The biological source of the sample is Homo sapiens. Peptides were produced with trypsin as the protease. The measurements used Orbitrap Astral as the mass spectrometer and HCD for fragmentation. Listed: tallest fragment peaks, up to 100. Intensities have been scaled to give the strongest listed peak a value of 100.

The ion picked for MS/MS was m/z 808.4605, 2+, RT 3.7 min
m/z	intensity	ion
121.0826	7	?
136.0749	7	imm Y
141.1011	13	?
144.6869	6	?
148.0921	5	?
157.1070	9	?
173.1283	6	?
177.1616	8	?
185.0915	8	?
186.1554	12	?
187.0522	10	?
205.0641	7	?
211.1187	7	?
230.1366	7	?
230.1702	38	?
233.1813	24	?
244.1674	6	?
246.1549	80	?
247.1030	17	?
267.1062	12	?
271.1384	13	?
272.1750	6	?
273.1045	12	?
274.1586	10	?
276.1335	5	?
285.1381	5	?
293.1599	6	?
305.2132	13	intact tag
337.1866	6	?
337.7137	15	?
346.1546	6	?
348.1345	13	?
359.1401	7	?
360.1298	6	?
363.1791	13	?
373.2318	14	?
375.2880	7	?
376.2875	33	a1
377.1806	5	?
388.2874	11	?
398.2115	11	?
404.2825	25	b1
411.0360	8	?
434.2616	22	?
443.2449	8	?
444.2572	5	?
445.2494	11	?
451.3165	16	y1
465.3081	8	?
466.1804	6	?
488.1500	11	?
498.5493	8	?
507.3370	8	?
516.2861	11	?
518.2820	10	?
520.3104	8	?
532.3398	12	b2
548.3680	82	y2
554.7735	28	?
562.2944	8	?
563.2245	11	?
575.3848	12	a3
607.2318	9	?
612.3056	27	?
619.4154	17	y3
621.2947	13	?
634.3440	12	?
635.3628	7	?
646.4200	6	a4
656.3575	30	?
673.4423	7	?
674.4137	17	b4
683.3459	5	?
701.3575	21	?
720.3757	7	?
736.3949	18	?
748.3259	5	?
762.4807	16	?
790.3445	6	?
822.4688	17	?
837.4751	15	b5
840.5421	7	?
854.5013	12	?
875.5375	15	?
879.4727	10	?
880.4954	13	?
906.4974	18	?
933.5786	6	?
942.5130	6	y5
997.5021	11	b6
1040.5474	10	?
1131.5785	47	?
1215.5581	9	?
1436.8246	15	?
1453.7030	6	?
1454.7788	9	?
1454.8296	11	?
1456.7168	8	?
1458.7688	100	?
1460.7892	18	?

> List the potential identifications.
(tmtpro)-VQAAYC(cam)APK(tmtpro)
Estimated probability: 99%

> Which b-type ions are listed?
b1, b2, b4, b5 and b6.

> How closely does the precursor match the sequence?
The computed m/z is 808.4597; the error is therefore +1.0 ppm.

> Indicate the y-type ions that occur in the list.
y1, y2, y3 and y5.